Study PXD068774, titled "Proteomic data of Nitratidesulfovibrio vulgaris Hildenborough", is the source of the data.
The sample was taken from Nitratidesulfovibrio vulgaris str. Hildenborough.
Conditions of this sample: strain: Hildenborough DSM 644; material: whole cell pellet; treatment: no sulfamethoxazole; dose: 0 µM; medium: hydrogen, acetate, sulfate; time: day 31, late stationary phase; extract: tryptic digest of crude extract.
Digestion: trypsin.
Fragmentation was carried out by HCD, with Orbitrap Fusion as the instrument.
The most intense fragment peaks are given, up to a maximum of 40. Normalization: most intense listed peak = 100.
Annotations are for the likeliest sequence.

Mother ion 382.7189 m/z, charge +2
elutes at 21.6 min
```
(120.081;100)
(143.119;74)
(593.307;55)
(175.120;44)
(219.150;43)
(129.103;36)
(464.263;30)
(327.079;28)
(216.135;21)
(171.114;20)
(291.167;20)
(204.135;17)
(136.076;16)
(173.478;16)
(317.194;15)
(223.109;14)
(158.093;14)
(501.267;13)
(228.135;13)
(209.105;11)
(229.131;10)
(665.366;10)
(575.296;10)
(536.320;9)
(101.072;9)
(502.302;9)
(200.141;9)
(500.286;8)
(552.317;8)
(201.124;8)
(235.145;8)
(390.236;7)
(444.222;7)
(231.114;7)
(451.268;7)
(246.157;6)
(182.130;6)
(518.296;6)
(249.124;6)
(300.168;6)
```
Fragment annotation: {"y2 +GK": 204.14, "y7": 665.37, "b2 +VT": 201.12, "y1-H2O": 129.10, "immonium F": 120.08}
Likeliest peptide: VTGFVGGK (90%)
Molecular formula: C35H57N9O10; Cleavages seen: 3 of 7; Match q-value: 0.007; Organism: Nitratidesulfovibrio vulgaris; Observed mass: 763.423 Da; Residues the ladder does not order: G3-G6, G7-K8